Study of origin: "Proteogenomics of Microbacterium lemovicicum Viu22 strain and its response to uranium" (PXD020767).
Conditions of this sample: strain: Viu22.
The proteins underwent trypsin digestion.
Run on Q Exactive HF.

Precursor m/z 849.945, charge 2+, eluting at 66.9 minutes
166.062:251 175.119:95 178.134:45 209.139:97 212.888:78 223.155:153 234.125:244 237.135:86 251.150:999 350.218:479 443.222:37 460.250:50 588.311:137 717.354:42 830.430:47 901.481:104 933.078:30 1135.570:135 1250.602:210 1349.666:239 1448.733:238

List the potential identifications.
* LHVVDSFAIEGAPSTR [near certain, 99%]

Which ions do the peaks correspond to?
y1: 175.119
int. HV-CO: 209.139
a2: 223.155
int. HV: 237.135
b2: 251.150
b3: 350.218
y4-NH3: 443.222
y4: 460.250
y6: 588.311
y7: 717.354
y8: 830.430
y9: 901.481
y11: 1135.570
y12: 1250.602
y13: 1349.666
y14: 1448.733

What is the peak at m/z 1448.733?
Assignment for m/z 1448.733: y14, i.e. the last 14 residues (VVDSFAIEGAPSTR), charge 1+.